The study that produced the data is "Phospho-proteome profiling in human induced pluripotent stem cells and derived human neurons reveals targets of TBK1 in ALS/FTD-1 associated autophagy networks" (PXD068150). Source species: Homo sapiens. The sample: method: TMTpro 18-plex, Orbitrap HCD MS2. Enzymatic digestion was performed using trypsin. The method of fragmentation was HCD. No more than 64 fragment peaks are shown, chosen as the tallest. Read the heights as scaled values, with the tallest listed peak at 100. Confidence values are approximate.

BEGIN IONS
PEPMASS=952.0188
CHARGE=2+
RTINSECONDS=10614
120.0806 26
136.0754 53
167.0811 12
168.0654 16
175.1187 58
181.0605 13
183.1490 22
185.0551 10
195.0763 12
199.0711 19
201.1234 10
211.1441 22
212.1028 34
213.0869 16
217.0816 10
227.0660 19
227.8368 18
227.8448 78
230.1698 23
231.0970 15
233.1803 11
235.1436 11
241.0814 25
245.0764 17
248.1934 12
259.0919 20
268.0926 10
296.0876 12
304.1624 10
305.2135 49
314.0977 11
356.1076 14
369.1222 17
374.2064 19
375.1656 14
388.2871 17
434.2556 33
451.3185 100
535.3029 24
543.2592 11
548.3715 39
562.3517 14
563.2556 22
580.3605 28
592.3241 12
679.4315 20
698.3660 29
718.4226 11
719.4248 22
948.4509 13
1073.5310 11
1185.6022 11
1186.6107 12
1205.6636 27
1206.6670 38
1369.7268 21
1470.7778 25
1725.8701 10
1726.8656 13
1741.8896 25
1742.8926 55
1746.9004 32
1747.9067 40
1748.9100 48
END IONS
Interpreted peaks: 175.1187 -> y_1+ | 718.4226 -> y_6+ | 1205.6636 -> y_10+ | 434.2556 -> b_1+ | 535.3029 -> b_2+ | 698.3660 -> b_3+ | 1185.6022 -> b_7+ | 136.0754 -> imm Y | 305.2135 -> tag ion | 1186.6107 -> b_7+ isotope | 1206.6670 -> y_10+ isotope
Candidate: (tmtpro)-ETYPNYLPLYVAR (prob. 90%)
Mods: a TMTpro tag on the N-terminus
Molecular formula: C84[13C]7H136N18[15N]2O24
Error: +1.0 ppm
Bond coverage: 5 of 12
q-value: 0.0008
Protein match: Tripeptidyl-peptidase 2 (TPP2, P29144)
Organism: Homo sapiens
Observed mass: 1902.023 Da
Residues the ladder does not order: P4-L7, P8-A12